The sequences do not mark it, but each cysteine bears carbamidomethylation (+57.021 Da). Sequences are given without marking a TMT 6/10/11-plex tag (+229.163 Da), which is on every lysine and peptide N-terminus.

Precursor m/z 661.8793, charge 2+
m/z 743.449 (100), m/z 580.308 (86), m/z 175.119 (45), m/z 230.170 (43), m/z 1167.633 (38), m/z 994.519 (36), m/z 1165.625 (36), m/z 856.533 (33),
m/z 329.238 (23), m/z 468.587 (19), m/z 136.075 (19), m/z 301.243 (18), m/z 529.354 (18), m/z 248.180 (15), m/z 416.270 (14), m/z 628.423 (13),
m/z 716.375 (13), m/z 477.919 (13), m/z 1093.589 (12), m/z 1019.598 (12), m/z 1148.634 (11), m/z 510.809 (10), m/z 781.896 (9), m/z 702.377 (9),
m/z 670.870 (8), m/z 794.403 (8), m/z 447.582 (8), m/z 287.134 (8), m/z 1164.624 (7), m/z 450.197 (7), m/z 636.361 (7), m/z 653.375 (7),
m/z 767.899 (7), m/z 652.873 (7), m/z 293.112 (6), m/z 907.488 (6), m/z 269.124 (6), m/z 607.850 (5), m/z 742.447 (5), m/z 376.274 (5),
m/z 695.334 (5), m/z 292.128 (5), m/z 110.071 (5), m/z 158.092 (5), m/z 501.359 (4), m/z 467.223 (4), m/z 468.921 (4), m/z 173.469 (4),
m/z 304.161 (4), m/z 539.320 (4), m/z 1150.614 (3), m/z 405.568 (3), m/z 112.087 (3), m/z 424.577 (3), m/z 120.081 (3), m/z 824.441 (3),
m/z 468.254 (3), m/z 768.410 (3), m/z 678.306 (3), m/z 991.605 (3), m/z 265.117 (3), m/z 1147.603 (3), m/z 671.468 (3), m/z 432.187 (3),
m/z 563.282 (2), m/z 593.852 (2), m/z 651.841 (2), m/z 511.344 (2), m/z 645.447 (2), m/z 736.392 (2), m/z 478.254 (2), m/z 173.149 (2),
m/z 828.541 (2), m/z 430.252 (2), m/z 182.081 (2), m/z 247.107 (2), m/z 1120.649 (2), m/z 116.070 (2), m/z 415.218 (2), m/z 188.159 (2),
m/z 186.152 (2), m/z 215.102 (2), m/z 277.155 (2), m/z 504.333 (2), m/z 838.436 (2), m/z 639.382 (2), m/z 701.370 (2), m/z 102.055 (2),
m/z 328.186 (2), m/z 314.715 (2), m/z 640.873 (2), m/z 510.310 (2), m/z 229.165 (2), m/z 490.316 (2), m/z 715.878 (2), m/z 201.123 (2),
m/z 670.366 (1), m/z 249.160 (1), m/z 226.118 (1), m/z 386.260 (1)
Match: VSIVDLYER
Match confidence: secure, 99%
Modifications: only the fixed ones
Chemical formula: C57[13C]4H100N13[15N]O18
Precursor error: -0.3 ppm
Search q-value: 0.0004
From protein: Putative TATA binding protein interacting protein (CTHT_0027780, G0S784)
Position in protein: 1213-1221
Observed mass: 1321.744 Da
Order taken from the database: none
Ion assignments: 102.055 [imm(E)], 112.087 [imm(R-17)], 136.075 [imm(Y)], 158.092 [y1-17], 175.119 [y1], 201.123 [int SI], 215.102 [int VD], 230.170 [intact tag], 249.160 [int LY-28], 265.117 [int YE-28], 277.155 [int LY], 287.134 [y2-17], 293.112 [int YE], 301.243 [a1], 304.161 [y2], 328.186 [int IVD], 329.238 [b1], 415.218 [int SIVD], 416.270 [b2], 450.197 [y3-17], 467.223 [y3], 501.359 [a3], 511.344 [b3-18], 529.354 [b3], 563.282 [y4-17], 580.308 [y4], 628.423 [b4], 652.873 [parent-18(2+)], 653.375 [parent-18(2+) 13C], 678.306 [y5-17], 695.334 [y5], 743.449 [b5], 794.403 [y6], 828.541 [a6], 856.533 [b6], 907.488 [y7], 991.605 [a7], 994.519 [y8], 1019.598 [b7], 1120.649 [a8], 1148.634 [b8]

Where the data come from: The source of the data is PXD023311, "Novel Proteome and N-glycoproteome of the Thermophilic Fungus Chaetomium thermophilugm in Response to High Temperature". Sample from Thermochaetoides thermophila. The sample: strain: CGMCC 3.17990; material: mycelium; medium: CCM medium; time: 3 days growth; temperature: 30, 50 and 55 °C mixed in one TMT set; fraction: 2. Proteolysis was carried out with trypsin. Measured on Q Exactive Plus (HCD).